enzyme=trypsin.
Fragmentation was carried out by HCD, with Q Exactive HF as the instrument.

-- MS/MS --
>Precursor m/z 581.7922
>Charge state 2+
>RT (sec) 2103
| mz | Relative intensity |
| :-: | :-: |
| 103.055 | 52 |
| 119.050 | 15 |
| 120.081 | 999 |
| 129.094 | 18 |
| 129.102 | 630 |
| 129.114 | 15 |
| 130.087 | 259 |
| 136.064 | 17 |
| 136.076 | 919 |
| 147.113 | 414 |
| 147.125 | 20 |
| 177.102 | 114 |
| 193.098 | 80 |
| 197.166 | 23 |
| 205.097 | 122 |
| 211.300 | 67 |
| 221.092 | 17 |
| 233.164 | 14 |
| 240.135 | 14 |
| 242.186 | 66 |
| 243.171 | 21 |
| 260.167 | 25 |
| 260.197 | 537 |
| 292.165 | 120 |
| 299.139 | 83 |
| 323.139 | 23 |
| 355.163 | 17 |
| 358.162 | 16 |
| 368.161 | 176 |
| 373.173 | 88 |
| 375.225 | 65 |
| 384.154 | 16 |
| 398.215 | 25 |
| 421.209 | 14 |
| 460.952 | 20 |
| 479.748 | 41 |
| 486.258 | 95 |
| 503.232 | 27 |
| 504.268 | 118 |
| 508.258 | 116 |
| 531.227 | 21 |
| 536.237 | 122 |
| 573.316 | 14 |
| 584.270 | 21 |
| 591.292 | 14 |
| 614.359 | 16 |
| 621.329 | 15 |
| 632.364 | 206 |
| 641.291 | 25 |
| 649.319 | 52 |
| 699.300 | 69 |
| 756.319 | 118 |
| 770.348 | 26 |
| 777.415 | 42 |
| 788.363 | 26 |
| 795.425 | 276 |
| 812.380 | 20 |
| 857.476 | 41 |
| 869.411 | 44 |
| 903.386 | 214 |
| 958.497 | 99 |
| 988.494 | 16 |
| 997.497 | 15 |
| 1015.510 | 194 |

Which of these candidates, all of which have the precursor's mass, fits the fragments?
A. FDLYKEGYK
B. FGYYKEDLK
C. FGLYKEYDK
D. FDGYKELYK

B = FGYYKEDLK.

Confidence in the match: confident
Peak assignments: 120.081 (F immonium) | 129.102 (y1-18) | 130.087 (y1-17) | 136.076 (Y immonium) | 147.113 (y1) | 177.102 (a2) | 193.098 (int(GY-28)) | 205.097 (b2) | 221.092 (int(GY)) | 242.186 (y2-18) | 243.171 (y2-17) | 260.197 (y2) | 292.165 (int(YK)) | 355.163 (int(KED-18)) | 358.162 (int(EDL)) | 368.161 (b3) | 373.173 (int(KED)) | 375.225 (y3) | 384.154 (int(GYY)) | 398.215 (y6^2) | 421.209 (int(YKE)) | 479.748 (y7^2) | 486.258 (y4-18) | 503.232 (a4) | 504.268 (y4) | 508.258 (y8^2) | 531.227 (b4) | 536.237 (int(YKED)) | 584.270 (int(YYKE)) | 632.364 (y5) | 770.348 (b6-18) | 777.415 (y6-18) | 788.363 (b6) | 795.425 (y6) | 903.386 (b7) | 958.497 (y7) | 997.497 (y8-18) | 1015.510 (y8)